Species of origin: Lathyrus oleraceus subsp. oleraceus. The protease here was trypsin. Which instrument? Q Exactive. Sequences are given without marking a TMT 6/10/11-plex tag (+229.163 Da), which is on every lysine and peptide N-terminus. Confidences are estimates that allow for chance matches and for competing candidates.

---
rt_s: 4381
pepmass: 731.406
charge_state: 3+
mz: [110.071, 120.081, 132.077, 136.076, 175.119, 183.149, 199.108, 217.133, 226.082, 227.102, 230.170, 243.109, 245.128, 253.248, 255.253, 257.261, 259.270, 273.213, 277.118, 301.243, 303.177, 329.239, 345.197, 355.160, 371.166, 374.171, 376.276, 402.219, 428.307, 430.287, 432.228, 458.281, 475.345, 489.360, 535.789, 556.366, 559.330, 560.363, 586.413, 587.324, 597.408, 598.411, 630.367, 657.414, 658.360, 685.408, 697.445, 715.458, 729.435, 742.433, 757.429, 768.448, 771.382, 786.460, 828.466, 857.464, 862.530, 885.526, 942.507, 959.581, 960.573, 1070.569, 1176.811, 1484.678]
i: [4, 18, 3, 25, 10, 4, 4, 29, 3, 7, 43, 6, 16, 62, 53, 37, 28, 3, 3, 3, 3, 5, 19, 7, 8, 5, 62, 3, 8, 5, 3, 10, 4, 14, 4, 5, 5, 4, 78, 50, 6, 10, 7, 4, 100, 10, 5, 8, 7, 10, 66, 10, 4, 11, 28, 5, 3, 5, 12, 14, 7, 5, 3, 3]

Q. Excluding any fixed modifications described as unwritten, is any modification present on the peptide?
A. No modification to report.

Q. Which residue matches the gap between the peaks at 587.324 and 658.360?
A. Peak-to-peak difference 71.036; matches alanine (A), residue mass 71.037.

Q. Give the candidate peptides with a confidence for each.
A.
  DLEAVANQYPFEPLK - 0.99

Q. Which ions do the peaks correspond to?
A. imm(F) = 120.08; imm(Y) = 136.08; int. EP-CO = 199.11; int. PF-CO = 217.13; int. EP = 227.10; intact tag = 230.17; int. NQ = 243.11; int. PF = 245.13; int. FE = 277.12; b1 = 345.20; int. PFE = 374.17; y1 = 376.28; a2 = 430.29; b2 = 458.28; y2 = 489.36; a3 = 559.33; y3 = 586.41; b3 = 587.32; a4 = 630.37; b4 = 658.36; y4-H2O = 697.45; y4 = 715.46; a5 = 729.44; b5 = 757.43; b6 = 828.47; y5 = 862.53; b7 = 942.51; y6 = 959.58; b8 = 1070.57

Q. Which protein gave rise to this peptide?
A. aspartate--tRNA ligase (KIW84_060721, A0A9D4W273, Pisum sativum), residues 361 to 375.

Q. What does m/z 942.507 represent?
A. The peak at m/z 942.507 belongs to b7, i.e. the first 7 residues (DLEAVAN), charge 1+.

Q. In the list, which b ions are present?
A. b1, b2, b3, b4, b5, b6, b7 and b8.